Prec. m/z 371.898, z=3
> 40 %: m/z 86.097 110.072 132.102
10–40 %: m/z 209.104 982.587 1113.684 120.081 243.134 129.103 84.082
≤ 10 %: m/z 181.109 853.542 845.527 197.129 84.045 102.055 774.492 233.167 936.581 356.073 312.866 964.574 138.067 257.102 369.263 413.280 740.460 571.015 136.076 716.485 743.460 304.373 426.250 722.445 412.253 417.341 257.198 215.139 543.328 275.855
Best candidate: HAKKKFLEL
Match probability: 99%
Share of listed intensity explained: 77% | Cleavages seen: 4 of 8 | From protein: Zinc finger protein 445 (ZNF445, P59923) | Protein positions: 563-571 | Species: Homo sapiens | Observed mass: 1112.672 Da | Residues the ladder does not order: H1-A2, K3-F6
What each peak is:
m/z 84.045: imm E-18
m/z 84.082: imm K-17
m/z 86.097: imm L/I
m/z 102.055: imm E
m/z 110.072: imm H
m/z 120.081: imm F
m/z 132.102: y1
m/z 181.109: a2
m/z 209.104: b2
m/z 243.134: y2-18
m/z 257.198: internal-KK
m/z 722.445: b6-18
m/z 740.460: b6
m/z 853.542: b7
m/z 964.574: b8-18
m/z 982.587: b8
m/z 1113.684: precursor

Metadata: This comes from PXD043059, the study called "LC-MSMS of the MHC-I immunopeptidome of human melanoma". Organism: Homo sapiens. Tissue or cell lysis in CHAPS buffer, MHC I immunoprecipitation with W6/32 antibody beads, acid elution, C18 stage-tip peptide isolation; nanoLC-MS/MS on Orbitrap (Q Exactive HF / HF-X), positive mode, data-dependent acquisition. Recorded for this sample: extract: MHC class I immunoprecipitated peptides. The peptides were measured without protease digestion.